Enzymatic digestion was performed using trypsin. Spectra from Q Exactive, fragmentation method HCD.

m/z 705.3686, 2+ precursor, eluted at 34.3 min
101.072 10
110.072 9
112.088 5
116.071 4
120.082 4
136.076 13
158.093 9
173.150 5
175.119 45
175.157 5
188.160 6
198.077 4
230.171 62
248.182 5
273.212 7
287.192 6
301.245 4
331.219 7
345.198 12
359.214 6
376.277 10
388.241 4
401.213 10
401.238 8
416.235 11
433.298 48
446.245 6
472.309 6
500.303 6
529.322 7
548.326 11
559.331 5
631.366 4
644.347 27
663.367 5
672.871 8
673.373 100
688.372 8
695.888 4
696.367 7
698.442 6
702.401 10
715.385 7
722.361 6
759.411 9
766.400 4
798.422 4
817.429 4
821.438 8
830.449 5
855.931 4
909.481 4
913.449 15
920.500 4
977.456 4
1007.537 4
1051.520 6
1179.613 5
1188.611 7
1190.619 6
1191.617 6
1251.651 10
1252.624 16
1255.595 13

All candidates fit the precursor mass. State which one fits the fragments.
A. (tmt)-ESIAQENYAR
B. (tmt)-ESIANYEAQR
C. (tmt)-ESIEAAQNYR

Select C ((tmt)-ESIEAAQNYR).

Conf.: very strong
Peak labels: y1 (175.119), y6 (722.361), y9 (1051.520), b1 (359.214), b2 (446.245), b3 (559.331), b4 (688.372), b5 (759.411), b6 (830.449), y1-NH3 (158.093), a1 (331.219), parent-H2O^2 (696.367), immonium Q (101.072), immonium R-NH3 (112.088), immonium Y (136.076), intact tag (230.171)
Looks chimeric with: (tmt)-GNVYTGVSQVR, 2+, precursor 704.89. Ions: b2 (401.238), b3 (500.303), b4 (663.367), b6 (821.438), y8 (909.481), b8 (1007.537)